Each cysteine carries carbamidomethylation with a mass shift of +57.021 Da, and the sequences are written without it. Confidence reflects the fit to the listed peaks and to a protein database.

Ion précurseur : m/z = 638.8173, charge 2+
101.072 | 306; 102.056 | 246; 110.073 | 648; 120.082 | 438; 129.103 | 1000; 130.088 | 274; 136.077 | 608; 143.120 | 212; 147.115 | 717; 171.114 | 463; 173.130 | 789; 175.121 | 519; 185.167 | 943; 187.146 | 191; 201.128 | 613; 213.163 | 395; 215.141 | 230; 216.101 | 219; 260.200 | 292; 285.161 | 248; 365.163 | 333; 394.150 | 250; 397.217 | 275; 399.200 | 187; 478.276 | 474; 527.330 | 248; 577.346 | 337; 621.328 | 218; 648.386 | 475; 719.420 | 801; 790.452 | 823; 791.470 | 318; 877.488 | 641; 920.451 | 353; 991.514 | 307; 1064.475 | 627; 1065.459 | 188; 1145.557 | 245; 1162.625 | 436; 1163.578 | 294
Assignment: VLDEADEMLNK
Assignment confidence: 0.30
Other possibilities: none in contention
Assigned peaks:
147.115  y1+
1064.475  y9+
213.163  b2+
129.103  y1-H2O+
130.088  y1-NH3+
185.167  a2+
102.056  E immonium

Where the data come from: Sample origin: Homo sapiens. Recorded for this sample: strain: HK-2; material: cells. Proteins were cut into peptides with trypsin. How were the spectra acquired? On Q Exactive, using HCD.